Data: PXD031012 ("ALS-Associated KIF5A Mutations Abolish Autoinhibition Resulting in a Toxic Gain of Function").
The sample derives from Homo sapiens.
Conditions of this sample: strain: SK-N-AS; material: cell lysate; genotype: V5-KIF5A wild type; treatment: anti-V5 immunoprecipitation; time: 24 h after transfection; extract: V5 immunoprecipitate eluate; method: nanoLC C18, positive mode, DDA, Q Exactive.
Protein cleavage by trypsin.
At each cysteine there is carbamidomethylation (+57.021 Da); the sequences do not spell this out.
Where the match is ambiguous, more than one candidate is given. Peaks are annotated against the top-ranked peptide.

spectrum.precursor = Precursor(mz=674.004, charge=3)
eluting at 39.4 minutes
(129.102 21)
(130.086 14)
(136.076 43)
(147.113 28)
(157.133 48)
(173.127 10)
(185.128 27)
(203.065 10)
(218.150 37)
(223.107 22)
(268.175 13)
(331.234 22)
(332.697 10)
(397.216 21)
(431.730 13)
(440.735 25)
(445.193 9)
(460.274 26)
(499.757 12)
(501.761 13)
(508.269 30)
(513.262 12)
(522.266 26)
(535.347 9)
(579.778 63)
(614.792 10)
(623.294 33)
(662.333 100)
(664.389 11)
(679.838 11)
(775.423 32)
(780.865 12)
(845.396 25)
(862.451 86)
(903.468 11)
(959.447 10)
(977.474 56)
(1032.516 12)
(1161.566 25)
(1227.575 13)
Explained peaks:
  147.113 y1 +K
  218.150 y2 +A
  331.234 y3 +L
  460.274 y4 +E
  662.333 y6 +SD
  775.423 y7 +L
  862.451 y8 +S
  431.730 y8^2+
  977.474 y9 +D
  1227.575 y11 +SY
  535.347 b4
  268.175 b4^2+
  664.389 b5 +E
  332.697 b5^2+
  397.216 b6^2+ +E
  440.735 b7^2+ +S
  522.266 b8^2+ +Y
  579.778 b9^2+ +D
  623.294 b10^2+ +S
  679.838 b11^2+ +L
  780.865 b13^2+ +SD
  845.396 b14^2+ +E
  129.102 y1-H2O
  130.086 y1-NH3
  513.262 b8-H2O^2+
  614.792 b10-NH3^2+
  157.133 internal LA-CO
  185.128 internal LA
  203.065 internal DS
  445.193 internal LSDE
  136.076 immonium Y
Top hit: KRHLEESYDSLSDELAK
Probability correct: 99%
Lower-ranked matches: none
PTMs: none; Theoretical neutral mass: 2018.9909 Da; Bond coverage: 12 of 16; Source protein: Kinesin heavy chain isoform 5A (KIF5A, Q12840); Organism: Homo sapiens; Observed mass: 2018.990 Da; Residues whose order the peaks leave open: K1-L4, S12-D13